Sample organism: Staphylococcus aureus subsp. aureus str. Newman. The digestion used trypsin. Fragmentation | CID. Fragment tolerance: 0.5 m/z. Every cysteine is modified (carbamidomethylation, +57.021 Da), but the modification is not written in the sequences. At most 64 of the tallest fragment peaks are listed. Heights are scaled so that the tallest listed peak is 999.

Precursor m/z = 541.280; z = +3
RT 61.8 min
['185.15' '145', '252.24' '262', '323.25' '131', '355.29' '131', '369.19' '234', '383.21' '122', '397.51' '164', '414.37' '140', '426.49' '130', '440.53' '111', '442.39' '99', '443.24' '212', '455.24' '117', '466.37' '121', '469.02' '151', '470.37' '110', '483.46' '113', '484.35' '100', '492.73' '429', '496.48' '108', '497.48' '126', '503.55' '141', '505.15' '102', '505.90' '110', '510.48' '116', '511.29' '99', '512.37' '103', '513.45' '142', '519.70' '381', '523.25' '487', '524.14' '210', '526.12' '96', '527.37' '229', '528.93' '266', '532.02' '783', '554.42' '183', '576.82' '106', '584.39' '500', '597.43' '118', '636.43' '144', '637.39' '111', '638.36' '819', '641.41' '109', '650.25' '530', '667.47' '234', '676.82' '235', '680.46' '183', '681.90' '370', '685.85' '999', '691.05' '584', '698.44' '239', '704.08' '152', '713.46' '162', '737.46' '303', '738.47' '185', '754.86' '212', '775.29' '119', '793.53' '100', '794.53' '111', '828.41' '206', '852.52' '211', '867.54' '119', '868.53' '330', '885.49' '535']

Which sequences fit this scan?
1. R(+10)GLETAVGDEGGFAPK(+8) (confidence 99%)

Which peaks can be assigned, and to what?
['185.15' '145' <none>, '252.24' '262' <y2>, '323.25' '131' <y3>, '355.29' '131' <none>, '369.19' '234' <none>, '383.21' '122' <none>, '397.51' '164' <none>, '414.37' '140' <none>, '426.49' '130' <none>, '440.53' '111' <none>, '442.39' '99' <none>, '443.24' '212' <y9^2>, '455.24' '117' <b9^2>, '466.37' '121' <b4>, '469.02' '151' <none>, '470.37' '110' <y4>, '483.46' '113' <none>, '484.35' '100' <none>, '492.73' '429' <y10^2>, '496.48' '108' <none>, '497.48' '126' <none>, '503.55' '141' <none>, '505.15' '102' <none>, '505.90' '110' <none>, '510.48' '116' <none>, '511.29' '99' <none>, '512.37' '103' <none>, '513.45' '142' <none>, '519.70' '381' <b10^2>, '523.25' '487' <none>, '524.14' '210' <none>, '526.12' '96' <none>, '527.37' '229' <y5>, '528.93' '266' <none>, '532.02' '783' <none>, '554.42' '183' <none>, '576.82' '106' <b12^2>, '584.39' '500' <y6>, '597.43' '118' <none>, '636.43' '144' <none>, '637.39' '111' <none>, '638.36' '819' <b6>, '641.41' '109' <none>, '650.25' '530' <b13^2>, '667.47' '234' <none>, '676.82' '235' <none>, '680.46' '183' <none>, '681.90' '370' <none>, '685.85' '999' <b14^2>, '691.05' '584' <none>, '698.44' '239' <none>, '704.08' '152' <none>, '713.46' '162' <y7>, '737.46' '303' <b7>, '738.47' '185' <b7 isotope>, '754.86' '212' <none>, '775.29' '119' <none>, '793.53' '100' <none>, '794.53' '111' <b8>, '828.41' '206' <y8>, '852.52' '211' <none>, '867.54' '119' <none>, '868.53' '330' <none>, '885.49' '535' <y9>]

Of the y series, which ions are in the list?
y2, y3, y4, y5, y6, y7, y8, y9 and y10.

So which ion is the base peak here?
m/z 685.85 is labelled b14^2, which refers to the first 14 residues (RGLETAVGDEGGFA), charge 2+.